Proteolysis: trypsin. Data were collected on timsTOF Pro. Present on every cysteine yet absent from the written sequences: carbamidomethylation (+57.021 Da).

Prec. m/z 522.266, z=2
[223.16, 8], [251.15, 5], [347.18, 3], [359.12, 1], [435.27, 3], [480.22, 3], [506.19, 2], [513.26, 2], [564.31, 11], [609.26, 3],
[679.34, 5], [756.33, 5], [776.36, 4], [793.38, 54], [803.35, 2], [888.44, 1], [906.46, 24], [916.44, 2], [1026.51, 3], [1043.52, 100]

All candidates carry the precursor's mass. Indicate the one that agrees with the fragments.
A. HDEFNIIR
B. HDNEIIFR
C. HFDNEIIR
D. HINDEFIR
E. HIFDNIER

It is D, HINDEFIR.

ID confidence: 99%
Marked peaks:
ion	m/z
y_3	435.27
y_4	564.31
y_5	679.34
y_6	793.38
y_7	906.46
b_2	251.15
b_4	480.22
b_5	609.26
b_6	756.33
y_6-NH3	776.36
b_3-H2O	347.18
a_2	223.16
precursor-H2O²⁺	513.26
precursor	1043.52
int(NDE)	359.12
int(NDEF)	506.19